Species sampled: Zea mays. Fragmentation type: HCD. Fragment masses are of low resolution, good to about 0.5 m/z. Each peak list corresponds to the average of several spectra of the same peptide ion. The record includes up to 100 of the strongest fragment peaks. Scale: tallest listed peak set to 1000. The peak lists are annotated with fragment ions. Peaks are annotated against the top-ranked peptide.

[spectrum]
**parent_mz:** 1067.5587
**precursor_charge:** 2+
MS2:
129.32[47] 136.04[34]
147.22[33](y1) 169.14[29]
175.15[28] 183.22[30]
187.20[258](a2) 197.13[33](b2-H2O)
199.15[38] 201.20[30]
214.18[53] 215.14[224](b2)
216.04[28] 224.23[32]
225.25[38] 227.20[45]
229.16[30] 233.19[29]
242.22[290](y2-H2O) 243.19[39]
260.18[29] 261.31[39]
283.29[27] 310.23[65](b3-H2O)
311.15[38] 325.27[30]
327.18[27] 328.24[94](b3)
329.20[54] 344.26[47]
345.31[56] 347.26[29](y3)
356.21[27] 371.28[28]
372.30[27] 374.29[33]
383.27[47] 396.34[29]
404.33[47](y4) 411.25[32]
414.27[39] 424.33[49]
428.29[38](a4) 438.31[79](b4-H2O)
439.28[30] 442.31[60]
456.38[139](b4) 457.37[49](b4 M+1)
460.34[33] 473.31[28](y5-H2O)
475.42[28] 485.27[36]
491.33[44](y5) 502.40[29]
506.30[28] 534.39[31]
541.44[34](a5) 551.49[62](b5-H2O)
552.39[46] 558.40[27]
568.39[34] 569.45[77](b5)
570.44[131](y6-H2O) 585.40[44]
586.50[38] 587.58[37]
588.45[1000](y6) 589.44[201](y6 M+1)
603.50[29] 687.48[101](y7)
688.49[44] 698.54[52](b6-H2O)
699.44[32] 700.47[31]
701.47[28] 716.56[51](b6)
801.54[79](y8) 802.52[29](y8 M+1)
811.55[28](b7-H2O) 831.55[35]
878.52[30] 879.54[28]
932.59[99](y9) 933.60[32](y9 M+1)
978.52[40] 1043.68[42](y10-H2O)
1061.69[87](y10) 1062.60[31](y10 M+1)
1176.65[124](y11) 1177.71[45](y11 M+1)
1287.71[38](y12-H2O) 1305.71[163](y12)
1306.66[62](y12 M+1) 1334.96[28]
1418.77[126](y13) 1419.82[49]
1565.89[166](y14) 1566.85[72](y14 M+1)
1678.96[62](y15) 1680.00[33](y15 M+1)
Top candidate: TILQIFLEDEMNVPSGSLK
Assignment confidence: confident, 99%
Runners-up: n/a
Formula: C95H156N22O31S
Intensity explained: 68%